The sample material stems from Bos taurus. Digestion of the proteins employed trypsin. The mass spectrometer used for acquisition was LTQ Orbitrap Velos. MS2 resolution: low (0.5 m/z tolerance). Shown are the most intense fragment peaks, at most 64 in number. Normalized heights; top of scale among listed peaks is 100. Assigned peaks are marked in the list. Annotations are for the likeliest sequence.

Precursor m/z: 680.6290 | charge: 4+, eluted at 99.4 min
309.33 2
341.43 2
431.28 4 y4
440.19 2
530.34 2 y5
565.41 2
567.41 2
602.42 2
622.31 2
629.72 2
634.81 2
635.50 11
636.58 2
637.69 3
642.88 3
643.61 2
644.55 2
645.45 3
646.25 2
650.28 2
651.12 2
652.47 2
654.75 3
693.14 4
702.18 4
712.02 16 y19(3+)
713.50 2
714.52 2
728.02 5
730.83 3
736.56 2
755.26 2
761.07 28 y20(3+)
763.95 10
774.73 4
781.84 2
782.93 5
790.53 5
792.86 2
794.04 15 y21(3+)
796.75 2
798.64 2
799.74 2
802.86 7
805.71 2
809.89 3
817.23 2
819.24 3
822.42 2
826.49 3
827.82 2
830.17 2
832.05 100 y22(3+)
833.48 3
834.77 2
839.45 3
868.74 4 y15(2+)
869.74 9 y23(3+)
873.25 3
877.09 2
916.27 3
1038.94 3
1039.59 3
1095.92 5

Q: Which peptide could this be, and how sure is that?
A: ILNVFGVIKGFEEPDRYVIVGAQR, confident

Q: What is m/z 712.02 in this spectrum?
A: The ion y19(3+) gives the peak at m/z 712.02; it corresponds to the last 19 residues (GVIKGFEEPDRYVIVGAQR), charge 3+.

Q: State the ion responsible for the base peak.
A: The peak at m/z 832.05 is assigned to y22(3+), which represents the last 22 residues (NVFGVIKGFEEPDRYVIVGAQR), charge 3+.